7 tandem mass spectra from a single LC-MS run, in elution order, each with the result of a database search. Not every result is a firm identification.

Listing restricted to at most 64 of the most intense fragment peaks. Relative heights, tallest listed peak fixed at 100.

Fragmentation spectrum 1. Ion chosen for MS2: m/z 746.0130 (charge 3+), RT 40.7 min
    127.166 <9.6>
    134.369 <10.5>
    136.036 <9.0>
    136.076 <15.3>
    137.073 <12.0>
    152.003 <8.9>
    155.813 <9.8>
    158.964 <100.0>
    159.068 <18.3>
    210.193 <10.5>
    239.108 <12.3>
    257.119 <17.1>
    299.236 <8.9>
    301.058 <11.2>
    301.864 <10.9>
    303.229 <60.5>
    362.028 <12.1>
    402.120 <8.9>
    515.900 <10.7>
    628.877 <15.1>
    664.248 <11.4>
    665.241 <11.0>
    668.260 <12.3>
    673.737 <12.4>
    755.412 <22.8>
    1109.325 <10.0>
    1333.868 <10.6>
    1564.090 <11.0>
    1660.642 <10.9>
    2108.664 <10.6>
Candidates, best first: no peptide assigned
Observed mass: 2235.017 Da

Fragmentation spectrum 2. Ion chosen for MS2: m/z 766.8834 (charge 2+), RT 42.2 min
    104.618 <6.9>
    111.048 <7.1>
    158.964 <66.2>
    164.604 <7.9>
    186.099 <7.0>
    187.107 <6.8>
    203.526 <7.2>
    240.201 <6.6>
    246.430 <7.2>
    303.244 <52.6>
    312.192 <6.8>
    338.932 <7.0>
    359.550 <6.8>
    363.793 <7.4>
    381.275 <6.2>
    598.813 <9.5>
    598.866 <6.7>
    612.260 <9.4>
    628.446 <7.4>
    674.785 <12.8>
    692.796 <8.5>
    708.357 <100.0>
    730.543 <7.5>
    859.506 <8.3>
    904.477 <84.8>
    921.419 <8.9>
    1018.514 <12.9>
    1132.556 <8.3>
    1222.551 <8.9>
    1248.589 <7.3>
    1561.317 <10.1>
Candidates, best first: {"VSVDNNPVPTSFEK": "90%"}
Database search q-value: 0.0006; Observed mass: 1531.752 Da
What each peak is: 187.107 is b2, 612.260 is b6-NH3, 708.357 is y6, 904.477 is y8, 1018.514 is y9, 1132.556 is y10

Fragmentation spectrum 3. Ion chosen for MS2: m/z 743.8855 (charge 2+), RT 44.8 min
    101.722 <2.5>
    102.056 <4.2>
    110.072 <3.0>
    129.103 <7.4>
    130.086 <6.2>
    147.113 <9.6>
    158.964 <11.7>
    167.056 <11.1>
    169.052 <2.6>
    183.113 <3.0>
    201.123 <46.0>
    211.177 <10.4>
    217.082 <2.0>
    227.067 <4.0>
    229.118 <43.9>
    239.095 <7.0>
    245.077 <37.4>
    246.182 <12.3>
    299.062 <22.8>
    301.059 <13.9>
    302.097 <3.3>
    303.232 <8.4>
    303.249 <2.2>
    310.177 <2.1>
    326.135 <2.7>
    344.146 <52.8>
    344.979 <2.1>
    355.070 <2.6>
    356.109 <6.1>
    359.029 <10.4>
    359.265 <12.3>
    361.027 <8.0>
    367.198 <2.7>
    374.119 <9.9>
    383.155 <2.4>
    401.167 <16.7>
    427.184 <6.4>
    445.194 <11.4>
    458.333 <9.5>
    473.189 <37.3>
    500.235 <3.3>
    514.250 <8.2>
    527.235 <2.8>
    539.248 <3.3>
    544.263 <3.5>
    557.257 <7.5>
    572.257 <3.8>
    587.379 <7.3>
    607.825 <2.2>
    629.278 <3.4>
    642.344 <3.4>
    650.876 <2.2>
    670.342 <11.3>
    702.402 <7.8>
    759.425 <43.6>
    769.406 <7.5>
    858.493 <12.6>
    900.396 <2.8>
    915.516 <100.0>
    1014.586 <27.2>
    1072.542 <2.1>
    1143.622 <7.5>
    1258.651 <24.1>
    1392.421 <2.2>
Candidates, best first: {"VEDEVGVGDEVIVK": "99%"}
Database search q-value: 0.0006; Observed mass: 1485.756 Da
What each peak is: 102.056 is Imm-E, 129.103 is y1-H2O, 130.086 is y1-NH3, 147.113 is y1, 201.123 is a2, 217.082 is int(ED-CO), 227.067 is int(ED-H2O), 229.118 is b2, 245.077 is int(ED), 246.182 is y2, 302.097 is int(GDE), 326.135 is b3-H2O, 344.146 is b3, 356.109 is int(EDE-H2O), 359.265 is y3, 374.119 is int(EDE), 401.167 is int(DEVG), 445.194 is a4, 458.333 is y4, 473.189 is b4, 544.263 is a5, 572.257 is b5, 587.379 is y5, 629.278 is b6, 702.402 is y6, 759.425 is y7, 858.493 is y8, 900.396 is b9, 915.516 is y9, 1014.586 is y10, 1143.622 is y11, 1258.651 is y12

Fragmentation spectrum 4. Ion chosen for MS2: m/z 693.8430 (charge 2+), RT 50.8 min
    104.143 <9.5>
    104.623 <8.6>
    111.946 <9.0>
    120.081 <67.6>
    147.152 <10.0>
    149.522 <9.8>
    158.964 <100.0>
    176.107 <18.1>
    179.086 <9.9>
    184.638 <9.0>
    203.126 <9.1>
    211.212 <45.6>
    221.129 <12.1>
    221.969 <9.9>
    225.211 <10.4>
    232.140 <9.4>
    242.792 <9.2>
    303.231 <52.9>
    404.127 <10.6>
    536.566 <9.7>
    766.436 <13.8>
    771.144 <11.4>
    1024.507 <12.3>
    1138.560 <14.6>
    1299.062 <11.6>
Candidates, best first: {"FTNEEIETYLK": "90%"}
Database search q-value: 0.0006; Observed mass: 1385.671 Da
What each peak is: 120.081 is Imm-F, 221.129 is a2, 766.436 is y6, 1024.507 is y8, 1138.560 is y9

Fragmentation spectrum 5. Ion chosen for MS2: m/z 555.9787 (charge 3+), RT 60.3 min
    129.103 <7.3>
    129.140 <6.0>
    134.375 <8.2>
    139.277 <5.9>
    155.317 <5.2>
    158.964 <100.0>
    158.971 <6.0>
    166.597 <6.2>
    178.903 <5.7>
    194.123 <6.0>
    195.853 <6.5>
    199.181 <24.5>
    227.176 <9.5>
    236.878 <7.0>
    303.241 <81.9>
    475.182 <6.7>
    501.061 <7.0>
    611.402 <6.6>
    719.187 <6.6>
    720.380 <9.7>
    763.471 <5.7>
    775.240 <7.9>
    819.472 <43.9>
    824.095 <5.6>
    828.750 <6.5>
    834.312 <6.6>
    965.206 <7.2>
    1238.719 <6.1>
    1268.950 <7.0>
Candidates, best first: {"ILEDFTKPLSLSFR": "60%"}
Observed mass: 1664.914 Da
What each peak is: 199.181 is a2, 227.176 is b2, 720.380 is y12++, 819.472 is y7

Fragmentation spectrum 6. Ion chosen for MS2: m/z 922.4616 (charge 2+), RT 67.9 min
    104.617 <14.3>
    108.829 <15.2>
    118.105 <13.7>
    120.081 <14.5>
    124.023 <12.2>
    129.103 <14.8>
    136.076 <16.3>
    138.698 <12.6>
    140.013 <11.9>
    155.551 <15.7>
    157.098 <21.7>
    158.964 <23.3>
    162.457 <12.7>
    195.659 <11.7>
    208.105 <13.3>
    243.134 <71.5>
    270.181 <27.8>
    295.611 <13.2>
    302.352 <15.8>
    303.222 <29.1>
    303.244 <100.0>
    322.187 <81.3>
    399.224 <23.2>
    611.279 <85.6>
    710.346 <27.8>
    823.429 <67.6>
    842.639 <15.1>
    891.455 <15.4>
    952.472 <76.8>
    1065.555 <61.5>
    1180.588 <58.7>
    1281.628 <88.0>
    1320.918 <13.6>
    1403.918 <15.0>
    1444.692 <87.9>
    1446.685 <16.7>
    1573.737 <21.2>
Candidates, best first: unknown
Observed mass: 1842.909 Da
Part of the spectrum fits: GVLEYTDLELVSSDFR [z=2] - 157.098 is b2, 270.181 is b3, 322.187 is y2, 399.224 is b4, 611.279 is y5, 710.346 is y6, 823.429 is y7, 952.472 is y8, 1065.555 is y9, 1180.588 is y10, 1281.628 is y11, 1444.692 is y12, 1573.737 is y13

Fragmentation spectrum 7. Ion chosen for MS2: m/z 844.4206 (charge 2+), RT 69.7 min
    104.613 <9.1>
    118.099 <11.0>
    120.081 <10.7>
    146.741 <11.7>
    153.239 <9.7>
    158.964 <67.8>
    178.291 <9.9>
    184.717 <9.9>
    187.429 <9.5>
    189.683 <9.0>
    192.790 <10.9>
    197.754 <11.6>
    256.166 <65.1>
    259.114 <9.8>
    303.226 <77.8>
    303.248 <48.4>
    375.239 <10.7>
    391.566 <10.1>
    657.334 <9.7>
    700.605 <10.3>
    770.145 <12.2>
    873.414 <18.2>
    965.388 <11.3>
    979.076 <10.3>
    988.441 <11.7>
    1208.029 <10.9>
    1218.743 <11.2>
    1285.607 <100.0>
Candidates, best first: {"AALFPSLDTDFTFSR": "90%"}
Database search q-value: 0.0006; Observed mass: 1686.827 Da
What each peak is: 120.081 is Imm-F, 256.166 is b3, 657.334 is y5, 873.414 is y7, 988.441 is y8, 1285.607 is y11

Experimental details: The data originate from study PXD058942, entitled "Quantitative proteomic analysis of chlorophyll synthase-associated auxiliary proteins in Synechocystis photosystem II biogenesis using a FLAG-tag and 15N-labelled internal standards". Organism: Synechocystis sp. PCC 6803. The study examines how chlorophyll synthase (ChlG) associates with Ycf39 and the high-light-inducible proteins HliC and HliD during photosystem II biogenesis in Synechocystis. FLAG-tagged ChlG complexes were pulled down from thylakoid membranes and quantified by mass spectrometry against 15N-labelled artificial protein standards. The deposited runs are two replicate pulldowns from the HliC knock-out strain after a shift to high light. Sample details: strain: FLAG-ChlG/ΔchlG/ΔhliC; genotype: FLAG-tagged ChlG, chlG deletion, hliC knockout; material: thylakoid membranes; treatment: high light (300 µmol photons m-2 s-1); time: 2 h high light; medium: BG11; extract: anti-FLAG pulldown of FLAG-ChlG complexes. Proteolysis: trypsin. MS/MS acquired on Q Exactive HF.